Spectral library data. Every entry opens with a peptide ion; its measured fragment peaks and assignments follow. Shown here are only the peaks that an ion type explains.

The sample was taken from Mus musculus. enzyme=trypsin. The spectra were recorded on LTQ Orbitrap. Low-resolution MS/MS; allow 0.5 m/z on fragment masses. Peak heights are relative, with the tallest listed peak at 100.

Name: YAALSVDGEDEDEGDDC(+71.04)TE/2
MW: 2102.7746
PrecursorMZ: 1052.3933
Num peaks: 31
419.43 9 b4
605.47 17 b6
702.37 10 b7-H2O
710.39 10 y6
720.61 17 b7
839.61 31 y7
888.63 21 b9-H2O
906.77 22 b9
936.53 17 y8-H2O
954.55 47 y8
1021.54 18 b10
1083.53 8 y9
1132.64 13 b11-H2O
1150.57 60 b11
1180.43 9 y10-H2O
1198.40 100 y10
1247.77 11 b12-H2O
1265.58 47 b12
1376.55 26 b13-H2O
1384.62 28 y12
1394.56 78 b13
1395.60 13 b13 M+1
1499.45 58 y13
1566.94 39 b15
1598.68 26 y14
1663.83 16 b16-H2O
1667.69 10 y15-H2O
1681.84 51 b16
1685.65 38 y15
1798.68 16 y16
1855.85 39 b17
Reliability: strong, 90%

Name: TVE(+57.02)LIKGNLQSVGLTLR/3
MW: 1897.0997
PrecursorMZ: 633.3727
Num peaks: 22
387.15 8 b3
389.24 4 y3
482.29 3 b4-H2O
500.26 10 b4
502.33 6 y4
513.37 3 b9++
559.41 39 y5
566.86 9 y15+++
577.45 12 b10++
595.30 4 b5-H2O
620.88 5 b11++
643.39 4 y12++
658.47 9 y6
670.69 8 b12++
699.99 19 y13++
745.50 21 y7
746.57 7 y7 M+1
756.71 43 y14++
849.73 100 y15++
873.53 5 y8
912.50 3 b8
1025.63 3 b9
Reliability: strong, 85%
Other possibilities: (+57.02)-TVELIKGNLQSVGLTLR, very weak, 5%